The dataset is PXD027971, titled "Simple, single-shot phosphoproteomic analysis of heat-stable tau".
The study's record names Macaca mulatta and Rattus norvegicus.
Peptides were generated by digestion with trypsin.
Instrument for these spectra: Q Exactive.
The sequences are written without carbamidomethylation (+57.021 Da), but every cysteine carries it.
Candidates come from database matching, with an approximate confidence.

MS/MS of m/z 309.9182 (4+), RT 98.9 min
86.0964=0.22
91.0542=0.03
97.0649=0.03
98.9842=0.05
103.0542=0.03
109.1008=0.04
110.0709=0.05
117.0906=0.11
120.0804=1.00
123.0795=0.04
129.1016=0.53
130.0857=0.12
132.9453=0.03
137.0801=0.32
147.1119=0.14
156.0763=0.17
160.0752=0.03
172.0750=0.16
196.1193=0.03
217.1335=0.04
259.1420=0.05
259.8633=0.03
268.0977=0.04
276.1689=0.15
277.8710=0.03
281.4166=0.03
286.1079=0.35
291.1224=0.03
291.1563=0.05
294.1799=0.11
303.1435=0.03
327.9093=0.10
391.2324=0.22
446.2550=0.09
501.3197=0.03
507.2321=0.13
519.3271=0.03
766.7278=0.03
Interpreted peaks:
* 147.1119 = y1 +K
* 294.1799 = y2 +F
* 391.2324 = y3 +P
* 196.1193 = y3(2+)
* 519.3271 = y4 +K
* 276.1689 = b2 +KF
* 129.1016 = y1-H2O
* 130.0857 = y1-NH3
* 501.3197 = y4-H2O
* 259.1420 = b2-NH3
* 120.0804 = immonium F
Likeliest peptide: KFS[+79.9663]FKKPFK
Confidence in the match: 0.99
Mods: phosphorylation on S3
Chemical formula: C59H90N13O14P
Calculated monoisotopic mass: 1235.6468 Da
Error: -2.5 ppm